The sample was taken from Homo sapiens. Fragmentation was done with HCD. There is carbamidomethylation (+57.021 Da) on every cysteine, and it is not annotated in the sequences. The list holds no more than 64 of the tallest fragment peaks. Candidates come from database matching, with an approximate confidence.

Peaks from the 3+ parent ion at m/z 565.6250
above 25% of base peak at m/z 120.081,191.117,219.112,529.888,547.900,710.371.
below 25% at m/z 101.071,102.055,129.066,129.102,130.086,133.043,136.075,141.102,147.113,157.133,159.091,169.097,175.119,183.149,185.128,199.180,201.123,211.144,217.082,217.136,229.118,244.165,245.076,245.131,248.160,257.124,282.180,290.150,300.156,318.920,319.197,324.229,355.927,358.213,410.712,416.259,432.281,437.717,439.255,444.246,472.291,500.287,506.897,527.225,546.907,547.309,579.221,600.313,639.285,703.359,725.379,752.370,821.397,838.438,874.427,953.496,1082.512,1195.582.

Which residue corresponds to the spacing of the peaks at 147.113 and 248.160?
Measured gap 101.047 versus residue mass 101.048: a match to threonine (T).

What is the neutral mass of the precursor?
That works out to 1693.853 Da: (m/z − 1.00728) × 3.

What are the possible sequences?
AFAPLLDEQYDLATK
Probability correct: 99%
Alternatives: none found

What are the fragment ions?
120.08 (immonium F); 191.12 (a2); 710.37 (y6); 219.11 (b2); 136.08 (immonium Y); 439.26 (int PLLD); 319.20 (y3); 547.31 (y5); 432.28 (y4); 248.16 (y2); 102.06 (immonium E); 147.11 (y1); 129.10 (y1-H2O); 101.07 (immonium Q); 282.18 (int APL); 500.29 (b5); 130.09 (y1-NH3); 290.15 (b3); 821.40 (y7-NH3); 324.23 (int PLL); 410.71 (y7-H2O(2+)); 1195.58 (y10); 472.29 (a5); 300.16 (int DLA); 703.36 (y12(2+))

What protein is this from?
Golgi phosphoprotein 3 (GOLPH3, Q9H4A6), residues 252 to 266.

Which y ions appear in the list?
y1, y2, y3, y4, y5, y6, y10 and y12.

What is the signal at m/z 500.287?
That's b5 at m/z 500.287, in other words the first 5 residues (AFAPL), charge 1+.

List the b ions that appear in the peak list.
b2, b3 and b5.